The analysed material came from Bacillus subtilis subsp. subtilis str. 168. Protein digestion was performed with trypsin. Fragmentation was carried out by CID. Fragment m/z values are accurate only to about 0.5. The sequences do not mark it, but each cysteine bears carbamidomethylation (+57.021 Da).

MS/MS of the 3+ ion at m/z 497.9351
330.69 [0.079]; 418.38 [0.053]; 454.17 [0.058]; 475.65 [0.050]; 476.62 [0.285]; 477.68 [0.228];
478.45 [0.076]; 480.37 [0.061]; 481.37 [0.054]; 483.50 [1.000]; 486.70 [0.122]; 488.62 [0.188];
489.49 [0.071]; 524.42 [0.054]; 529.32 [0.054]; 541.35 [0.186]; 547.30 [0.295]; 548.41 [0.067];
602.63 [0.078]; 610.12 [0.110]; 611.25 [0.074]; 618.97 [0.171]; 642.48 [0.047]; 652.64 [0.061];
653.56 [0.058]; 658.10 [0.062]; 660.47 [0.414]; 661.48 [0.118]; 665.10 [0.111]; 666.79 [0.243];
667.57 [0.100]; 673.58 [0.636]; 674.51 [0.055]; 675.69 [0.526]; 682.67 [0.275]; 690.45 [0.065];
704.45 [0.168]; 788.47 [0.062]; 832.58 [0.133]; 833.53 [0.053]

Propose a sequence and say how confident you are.
  (carb)-VIREYQIERDK: 0.90

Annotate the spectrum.
330.69 [y5++] | 418.38 [y3] | 476.62 [y7++] | 524.42 [b4-NH3] | 541.35 [b4] | 547.30 [y4] | 548.41 [y4 13C] | 610.12 [y9-H2O++] | 618.97 [y9++] | 660.47 [y5] | 661.48 [y5 13C] | 673.58 [b10++] | 675.69 [y10++] | 704.45 [b5] | 788.47 [y6] | 832.58 [b6] | 833.53 [b6 13C]

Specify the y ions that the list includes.
y3, y4, y5, y6, y7, y9 and y10.

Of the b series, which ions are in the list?
b4, b5, b6 and b10.

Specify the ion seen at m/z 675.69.
You are looking at y10++ at m/z 675.69, which corresponds to the last 10 residues (IREYQIERDK), charge 2+.